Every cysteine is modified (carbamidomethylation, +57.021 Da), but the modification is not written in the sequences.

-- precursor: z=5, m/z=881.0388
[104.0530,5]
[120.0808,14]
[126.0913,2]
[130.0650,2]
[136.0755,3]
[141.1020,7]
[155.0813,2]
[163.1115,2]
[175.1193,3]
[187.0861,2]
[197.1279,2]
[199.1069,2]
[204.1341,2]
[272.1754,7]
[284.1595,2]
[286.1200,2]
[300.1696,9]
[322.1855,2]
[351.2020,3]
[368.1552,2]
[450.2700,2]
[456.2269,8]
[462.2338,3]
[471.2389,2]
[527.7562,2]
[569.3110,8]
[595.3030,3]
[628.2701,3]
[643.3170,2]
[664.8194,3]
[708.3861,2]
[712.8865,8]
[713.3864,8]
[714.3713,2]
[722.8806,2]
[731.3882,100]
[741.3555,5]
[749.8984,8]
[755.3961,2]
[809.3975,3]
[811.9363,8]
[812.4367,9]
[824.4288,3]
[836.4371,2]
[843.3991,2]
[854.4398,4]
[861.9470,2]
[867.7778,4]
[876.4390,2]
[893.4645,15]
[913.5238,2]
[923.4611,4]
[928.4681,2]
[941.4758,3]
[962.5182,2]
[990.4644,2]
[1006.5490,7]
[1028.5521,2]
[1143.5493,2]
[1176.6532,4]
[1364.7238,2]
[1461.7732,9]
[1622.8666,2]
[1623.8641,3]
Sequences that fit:
1) HTEPYLLSMANAGPNTN(+0.98)GSQFFVTTVPTPWLDGK(+42.01)HVVFGK (confidence 70%)
2) HTEPYLLSMANAGPN(+0.98)TNGSQFFVTTVPTPWLDGK(+42.01)HVVFGK (confidence 15%)
Source protein: Peptidyl-prolyl cis-trans isomerase (cypH, Q93J09)
Residues: 92-131
Neutral mass: 4400.158 Da
Ions assigned, taking the likeliest candidate:
[104.0530,5] immonium M
[120.0808,14] immonium F
[126.0913,2] immonium K(ac)-NH3
[130.0650,2] unassigned
[136.0755,3] immonium Y
[141.1020,7] unassigned
[155.0813,2] unassigned
[163.1115,2] unassigned
[175.1193,3] unassigned
[187.0861,2] unassigned
[197.1279,2] unassigned
[199.1069,2] unassigned
[204.1341,2] y2+
[272.1754,7] unassigned
[284.1595,2] unassigned
[286.1200,2] unassigned
[300.1696,9] unassigned
[322.1855,2] unassigned
[351.2020,3] y3+
[368.1552,2] b3+
[450.2700,2] y4+
[456.2269,8] unassigned
[462.2338,3] b8-H2O++
[471.2389,2] b8++
[527.7562,2] b9-H2O++
[569.3110,8] unassigned
[595.3030,3] unassigned
[628.2701,3] b5+
[643.3170,2] unassigned
[664.8194,3] b12++
[708.3861,2] unassigned
[712.8865,8] y12++
[713.3864,8] y12++ isotope
[714.3713,2] unassigned
[722.8806,2] unassigned
[731.3882,100] unassigned
[741.3555,5] b6+
[749.8984,8] unassigned
[755.3961,2] unassigned
[809.3975,3] unassigned
[811.9363,8] y14++
[812.4367,9] y14++ isotope
[824.4288,3] unassigned
[836.4371,2] unassigned
[843.3991,2] unassigned
[854.4398,4] b7+
[861.9470,2] unassigned
[867.7778,4] unassigned
[876.4390,2] unassigned
[893.4645,15] unassigned
[913.5238,2] y8+
[923.4611,4] b8-H2O+
[928.4681,2] unassigned
[941.4758,3] b8+
[962.5182,2] y17++
[990.4644,2] unassigned
[1006.5490,7] unassigned
[1028.5521,2] y9+
[1143.5493,2] b10+
[1176.6532,4] unassigned
[1364.7238,2] unassigned
[1461.7732,9] unassigned
[1622.8666,2] y14+
[1623.8641,3] y14+ isotope

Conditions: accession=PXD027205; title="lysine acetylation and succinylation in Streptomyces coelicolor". Sample source (organism): Streptomyces coelicolor. Sample conditions: strain: M145; material: mycelium cells; medium: TSB with 50 mM glucose; time: log phase, 2 days. Enzyme used for proteolysis: trypsin. Instrument = Q Exactive HF-X; fragmentation = HCD.